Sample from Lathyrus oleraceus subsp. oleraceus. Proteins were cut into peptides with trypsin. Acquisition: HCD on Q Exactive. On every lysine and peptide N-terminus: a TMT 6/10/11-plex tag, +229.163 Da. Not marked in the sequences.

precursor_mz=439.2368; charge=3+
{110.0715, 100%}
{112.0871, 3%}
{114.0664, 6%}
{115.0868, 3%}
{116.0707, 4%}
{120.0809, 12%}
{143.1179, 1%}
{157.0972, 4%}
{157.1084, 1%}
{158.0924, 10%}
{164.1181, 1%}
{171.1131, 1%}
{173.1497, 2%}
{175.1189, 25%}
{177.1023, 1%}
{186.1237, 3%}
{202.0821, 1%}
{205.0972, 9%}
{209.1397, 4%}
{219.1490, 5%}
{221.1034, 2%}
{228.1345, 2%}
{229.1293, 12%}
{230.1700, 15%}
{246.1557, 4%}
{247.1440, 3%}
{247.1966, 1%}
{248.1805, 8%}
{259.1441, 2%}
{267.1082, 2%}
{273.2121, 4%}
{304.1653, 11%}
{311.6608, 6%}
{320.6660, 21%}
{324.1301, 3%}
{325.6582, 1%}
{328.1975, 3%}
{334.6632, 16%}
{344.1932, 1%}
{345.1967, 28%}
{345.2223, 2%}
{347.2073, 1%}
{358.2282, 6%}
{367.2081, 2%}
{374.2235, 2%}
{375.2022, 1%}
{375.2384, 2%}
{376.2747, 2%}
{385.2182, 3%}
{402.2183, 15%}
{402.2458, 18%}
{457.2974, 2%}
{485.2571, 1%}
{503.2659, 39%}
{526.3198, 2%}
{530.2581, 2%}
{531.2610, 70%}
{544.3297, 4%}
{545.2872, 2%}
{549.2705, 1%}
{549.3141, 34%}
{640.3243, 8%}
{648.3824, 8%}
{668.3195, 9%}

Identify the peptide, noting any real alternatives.
DGEHVFGVAR - 0.99

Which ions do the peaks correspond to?
110.0715 imm H
112.0871 imm R-NH3
120.0809 imm F
143.1179 internal VA-CO
157.0972 internal GV
157.1084 y1-H2O
158.0924 y1-NH3
171.1131 internal VA
175.1189 y1
177.1023 internal FG-CO
205.0972 internal FG
219.1490 internal VF-CO
228.1345 internal GVA
229.1293 y2-NH3
230.1700 tag ion
246.1557 y2
247.1440 internal VF
267.1082 internal EH
304.1653 internal VFG
324.1301 internal GEH
325.6582 b4-H2O++
328.1975 y3-NH3
334.6632 b4++
345.1967 b1
345.2223 y3
374.2235 a2
375.2022 internal FGVA
385.2182 y4-NH3
402.2183 b2
402.2458 y4
503.2659 a3
531.2610 b3
549.3141 y5
640.3243 a4
648.3824 y6
668.3195 b4

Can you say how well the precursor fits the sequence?
Theoretical m/z 439.2367; mass error +0.2 ppm.

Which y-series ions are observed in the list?
y1, y2, y3, y4, y5 and y6.

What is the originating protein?
40S ribosomal protein S14 (KIW84_015069, A0A9D5H085, Pisum sativum), residues 49 to 58; number of other genes with the same peptide: 1.

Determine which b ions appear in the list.
b1, b2, b3 and b4.